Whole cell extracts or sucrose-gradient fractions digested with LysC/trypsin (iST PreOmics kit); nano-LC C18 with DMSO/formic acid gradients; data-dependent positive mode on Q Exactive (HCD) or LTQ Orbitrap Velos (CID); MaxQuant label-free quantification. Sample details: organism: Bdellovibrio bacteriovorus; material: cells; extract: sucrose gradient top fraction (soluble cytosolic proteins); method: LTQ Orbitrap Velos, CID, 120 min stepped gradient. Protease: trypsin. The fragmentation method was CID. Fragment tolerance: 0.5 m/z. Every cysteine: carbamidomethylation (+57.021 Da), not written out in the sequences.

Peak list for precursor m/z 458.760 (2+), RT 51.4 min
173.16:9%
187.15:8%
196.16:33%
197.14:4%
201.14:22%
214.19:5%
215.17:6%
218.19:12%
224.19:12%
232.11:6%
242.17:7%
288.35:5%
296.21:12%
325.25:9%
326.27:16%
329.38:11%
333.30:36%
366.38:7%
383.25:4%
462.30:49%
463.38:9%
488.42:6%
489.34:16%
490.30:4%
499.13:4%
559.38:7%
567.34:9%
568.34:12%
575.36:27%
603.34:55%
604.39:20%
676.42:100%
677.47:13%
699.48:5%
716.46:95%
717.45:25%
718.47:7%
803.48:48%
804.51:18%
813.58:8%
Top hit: ISINAAEAK
Conf.: high, 99%
Alternative assignments: n/a
Modified residues: none | Calculated monoisotopic mass: 915.5025 Da | Matched intensity: 44% | Bonds covered: 5 of 8 | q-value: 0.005 | Protein match: Methyltransferase (B9G79_16465, A0A1Z3NC64) | Residues: 39-47 | Protein's organism: Bdellovibrio bacteriovorus
Peak labels: 173.16 = a2; 201.14 = b2; 218.19 = y2; 296.21 = b3-H2O; 489.34 = y5; 490.30 = y5 M+1; 603.34 = y6; 604.39 = y6 M+1; 716.46 = y7; 717.45 = y7 M+1; 803.48 = y8; 804.51 = y8 M+1